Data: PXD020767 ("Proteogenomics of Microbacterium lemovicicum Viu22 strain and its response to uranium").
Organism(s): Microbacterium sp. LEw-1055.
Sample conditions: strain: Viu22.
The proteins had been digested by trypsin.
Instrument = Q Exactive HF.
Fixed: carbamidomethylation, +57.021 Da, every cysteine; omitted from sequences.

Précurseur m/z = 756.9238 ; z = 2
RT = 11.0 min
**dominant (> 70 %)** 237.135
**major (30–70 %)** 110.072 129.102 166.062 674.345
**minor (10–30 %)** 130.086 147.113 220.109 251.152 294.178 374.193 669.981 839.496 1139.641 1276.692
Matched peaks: 147.11: y1; 674.35: y7; 1139.64: y11; 1276.69: y12; 237.14: b2; 374.19: b3; 839.50: b7; 129.10: y1-H2O; 130.09: y1-NH3; 251.15: internal-HL; 294.18: internal-PVP; 110.07: imm H
Candidate sequences:
* VHHLRPVPGSNTAK, probable, 90%
Chemical formula: C66H109N23O18 | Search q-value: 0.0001 | Residues the ladder does not order: V1-H2, L4-V7, P8-A13